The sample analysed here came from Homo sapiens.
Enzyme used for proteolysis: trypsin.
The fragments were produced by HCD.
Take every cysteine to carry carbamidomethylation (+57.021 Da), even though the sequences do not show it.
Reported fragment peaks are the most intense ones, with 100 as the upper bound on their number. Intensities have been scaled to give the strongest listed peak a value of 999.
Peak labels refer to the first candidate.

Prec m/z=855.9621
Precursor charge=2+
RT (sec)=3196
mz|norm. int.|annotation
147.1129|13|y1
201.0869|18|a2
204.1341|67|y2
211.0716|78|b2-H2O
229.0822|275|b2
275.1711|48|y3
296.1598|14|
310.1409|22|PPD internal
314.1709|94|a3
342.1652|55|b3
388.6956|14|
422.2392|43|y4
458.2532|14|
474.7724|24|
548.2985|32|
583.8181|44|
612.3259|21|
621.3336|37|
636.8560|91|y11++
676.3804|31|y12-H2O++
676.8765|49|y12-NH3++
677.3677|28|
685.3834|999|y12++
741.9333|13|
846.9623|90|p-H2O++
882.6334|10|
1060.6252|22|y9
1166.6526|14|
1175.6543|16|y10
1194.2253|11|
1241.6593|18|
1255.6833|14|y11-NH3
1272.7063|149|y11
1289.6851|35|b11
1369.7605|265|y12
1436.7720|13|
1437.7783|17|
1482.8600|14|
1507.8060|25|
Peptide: (ac)-EGIPPDQQRLIFAGK (prob. 99%)
Molecular formula: C77H123N21O23 | Calculated mass: 1709.9101 Da | Precursor mass error: -0.2 ppm | Backbone bonds with an ion: 9 of 14